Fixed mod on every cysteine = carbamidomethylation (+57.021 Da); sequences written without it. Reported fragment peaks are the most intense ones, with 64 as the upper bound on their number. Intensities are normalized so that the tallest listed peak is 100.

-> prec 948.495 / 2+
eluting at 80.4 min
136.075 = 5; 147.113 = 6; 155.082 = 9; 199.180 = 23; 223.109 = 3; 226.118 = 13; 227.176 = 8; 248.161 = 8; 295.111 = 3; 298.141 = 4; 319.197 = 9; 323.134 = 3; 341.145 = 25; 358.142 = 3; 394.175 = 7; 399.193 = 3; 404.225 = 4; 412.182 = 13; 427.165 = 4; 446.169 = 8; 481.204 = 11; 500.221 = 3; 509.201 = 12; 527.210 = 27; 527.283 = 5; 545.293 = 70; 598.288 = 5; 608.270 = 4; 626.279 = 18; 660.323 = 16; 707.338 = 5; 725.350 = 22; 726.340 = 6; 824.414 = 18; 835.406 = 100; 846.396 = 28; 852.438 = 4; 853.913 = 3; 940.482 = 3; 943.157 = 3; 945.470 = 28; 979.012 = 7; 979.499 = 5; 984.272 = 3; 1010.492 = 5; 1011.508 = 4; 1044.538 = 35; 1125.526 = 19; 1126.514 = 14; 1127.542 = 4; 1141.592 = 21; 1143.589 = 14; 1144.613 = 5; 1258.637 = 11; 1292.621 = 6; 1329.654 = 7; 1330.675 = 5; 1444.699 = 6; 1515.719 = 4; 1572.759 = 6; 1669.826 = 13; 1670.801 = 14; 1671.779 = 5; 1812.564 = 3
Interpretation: IIPGADADVVVWDPEATK
Reliability: 0.99
Modifications: none
Elemental formula: C86H134N20O28
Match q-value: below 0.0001
Protein: Dihydropyrimidinase-related protein 5 (Dpysl5, Q9EQF6)
Species: Mus musculus
Measured neutral mass: 1894.975 Da
Order not shown by the fragments: D8-V9, P14-E15
Fragment assignments: y1 at 147.11 | internal PG at 155.08 | a2 at 199.18 | internal PGA at 226.12 | b2 at 227.18 | y2 at 248.16 | internal PEA at 298.14 | y3 at 319.20 | internal PGAD at 341.15 | internal PGADA at 412.18 | internal PGADAD at 527.21 | y5-H2O at 527.28 | y5 at 545.29 | y6 at 660.32 | y16^2 at 835.41 | y7 at 846.40 | b9 at 852.44 | y8 at 945.47 | y9 at 1044.54 | y11 at 1258.64 | y12 at 1329.65 | y13 at 1444.70 | y14 at 1515.72 | y15 at 1572.76 | y16 at 1669.83

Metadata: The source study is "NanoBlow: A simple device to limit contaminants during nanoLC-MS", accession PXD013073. Sample organism: Mus musculus. Cleavage enzyme: trypsin. Spectra were acquired by HCD fragmentation; the instrument was Q Exactive.